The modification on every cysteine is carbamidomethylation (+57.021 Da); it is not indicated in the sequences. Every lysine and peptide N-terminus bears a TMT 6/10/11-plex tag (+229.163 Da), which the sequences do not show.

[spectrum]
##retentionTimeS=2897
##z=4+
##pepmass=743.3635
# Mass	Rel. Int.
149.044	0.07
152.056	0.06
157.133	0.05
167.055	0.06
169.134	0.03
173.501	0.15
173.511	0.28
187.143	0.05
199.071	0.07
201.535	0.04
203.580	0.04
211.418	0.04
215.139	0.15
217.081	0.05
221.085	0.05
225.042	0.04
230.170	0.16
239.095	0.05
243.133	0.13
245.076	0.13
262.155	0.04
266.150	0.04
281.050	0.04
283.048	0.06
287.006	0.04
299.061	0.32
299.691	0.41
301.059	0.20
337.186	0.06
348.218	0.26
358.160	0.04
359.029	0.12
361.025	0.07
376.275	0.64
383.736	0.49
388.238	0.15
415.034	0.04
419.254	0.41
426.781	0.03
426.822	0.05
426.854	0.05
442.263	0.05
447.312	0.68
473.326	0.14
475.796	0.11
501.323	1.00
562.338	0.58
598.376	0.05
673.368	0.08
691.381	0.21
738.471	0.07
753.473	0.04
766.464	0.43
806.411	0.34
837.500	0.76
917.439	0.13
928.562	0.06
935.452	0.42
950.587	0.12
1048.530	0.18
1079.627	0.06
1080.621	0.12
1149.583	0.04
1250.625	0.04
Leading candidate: GTLPPAALES(+79.97)SDSANTTIEDEDAK
Match confidence: 0.35
Other contenders: GTLPPAALESS(+79.97)DSANTTIEDEDAK 0.30; GTLPPAALESSDS(+79.97)ANTTIEDEDAK 0.30
The site of the modification is ambiguous.
From protein: Isoform 2 of Calcium/calmodulin-dependent protein kinase type II subunit beta (CAMK2B, Q13554-3); Observed mass: 2969.425 Da
Ions assigned under the best match: 187.143 -> internal TL-CO, 215.139 -> internal TL, 217.081 -> internal ED-CO, 230.170 -> intact tag, 243.133 -> internal LE, 245.076 -> internal ED, 266.150 -> internal PPA, 337.186 -> y4-H2O^2+, 358.160 -> internal IED, 376.275 -> y1, 388.238 -> b2, 447.312 -> y2, 473.326 -> a3, 501.323 -> b3, 562.338 -> y3, 598.376 -> b4, 673.368 -> y4-H2O, 691.381 -> y4, 738.471 -> a6, 766.464 -> b6, 806.411 -> y5, 837.500 -> b7, 917.439 -> y6-H2O, 935.452 -> y6, 950.587 -> b8, 1048.530 -> y7, 1079.627 -> b9, 1149.583 -> y8, 1250.625 -> y9

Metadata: The sample is from Homo sapiens. Proteins were cut into peptides with trypsin. Instrument: LTQ Orbitrap (fragmentation by HCD).